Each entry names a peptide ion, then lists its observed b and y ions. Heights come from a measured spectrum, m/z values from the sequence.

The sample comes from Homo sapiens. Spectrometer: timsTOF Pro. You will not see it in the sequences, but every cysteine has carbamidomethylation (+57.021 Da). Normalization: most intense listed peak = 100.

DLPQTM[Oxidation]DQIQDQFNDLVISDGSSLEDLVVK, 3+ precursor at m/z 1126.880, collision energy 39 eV
573.361 100 y5
815.487 51 y7
989.551 68 y9
1046.573 66 y10
1248.632 48 y12

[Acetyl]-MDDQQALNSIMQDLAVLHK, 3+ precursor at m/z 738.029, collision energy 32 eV
284.172 69 y2
289.085 62 b2
397.256 53 y3
404.112 100 b3
584.331 85 y10(2+)
660.229 73 b5
776.929 28 y14(2+)
923.531 69 y8
1020.015 100 y18(2+)
1054.571 15 y9

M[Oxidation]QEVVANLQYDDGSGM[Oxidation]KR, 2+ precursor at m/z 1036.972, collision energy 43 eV
603.281 63 b5
651.324 84 y6
766.351 53 y7
788.361 70 b7
901.445 46 b8
1470.664 100 y13

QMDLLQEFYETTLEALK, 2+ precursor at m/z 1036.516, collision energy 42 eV
331.234 40 y3
375.133 100 b3
460.277 50 y4
488.217 27 b4
573.361 32 y5
601.301 47 b5
674.408 35 y6
729.360 63 b6
858.403 58 b7
904.499 39 y8
1005.471 32 b8
1067.562 6 y9
1214.630 41 y10
1343.673 21 y11
1398.625 29 b11
1471.731 16 y12

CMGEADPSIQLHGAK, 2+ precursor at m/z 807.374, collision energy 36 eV
349.100 100 b3
412.230 53 y4
478.142 26 b4
664.207 43 b6
1089.434 45 b10
1136.606 33 y11

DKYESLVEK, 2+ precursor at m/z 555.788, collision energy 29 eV
244.129 100 b2
276.155 66 y2
375.224 30 y3
407.193 46 b3
488.308 38 y4
536.235 28 b4
575.340 35 y5
623.267 15 b5
704.383 32 y6
736.351 8 b6
835.420 29 b7
867.446 58 y7
964.462 16 b8

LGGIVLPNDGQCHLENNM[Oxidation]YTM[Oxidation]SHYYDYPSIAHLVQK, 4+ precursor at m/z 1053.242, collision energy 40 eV
341.218 100 b4
374.240 71 y3
404.756 91 y7(2+)
440.287 87 b5
553.371 75 b6
650.424 38 b7
764.466 56 b8
798.906 77 y13(2+)

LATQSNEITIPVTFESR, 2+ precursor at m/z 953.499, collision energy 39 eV
262.151 2 y2
286.176 4 b3
391.194 2 y3
414.235 6 b4
501.267 8 b5
538.262 8 y4
615.310 9 b6
639.310 10 y5
738.378 4 y6
744.352 6 b7
835.431 100 y7
857.436 14 b8
948.515 11 y8
958.484 10 b9
1049.563 21 y9
1071.568 20 b10
1162.647 5 y10
1168.621 1 b11
1267.689 2 b12
1291.689 3 y11
1368.737 1 b13
1405.732 1 y12
1492.764 4 y13
1515.805 1 b14
1620.823 1 y14
1644.848 1 b15

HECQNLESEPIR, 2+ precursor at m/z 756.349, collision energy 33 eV
267.109 87 b2
385.256 79 y3
601.330 100 y5
669.241 60 b5
730.373 75 y6
843.457 91 y7
911.368 89 b7
1245.589 60 y10

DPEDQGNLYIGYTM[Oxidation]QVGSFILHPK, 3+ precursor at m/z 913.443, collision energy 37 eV
244.166 54 y2
342.130 46 b3
381.224 22 y3
457.157 37 b4
494.309 21 y4
585.215 40 b5
607.393 45 y5
636.842 72 y11(2+)
642.237 35 b6
687.366 66 y12(2+)
754.461 14 y6
756.279 31 b7
797.408 38 y14(2+)
841.493 45 y7
853.950 60 y15(2+)
869.364 43 b8
898.515 100 y8
935.482 31 y16(2+)
997.583 5 y9
1032.427 36 b9
1049.046 51 y18(2+)
1077.556 56 y19(2+)
1125.641 28 y10
1141.586 30 y20(2+)
1145.511 16 b10
1272.677 5 y11
1365.596 34 b12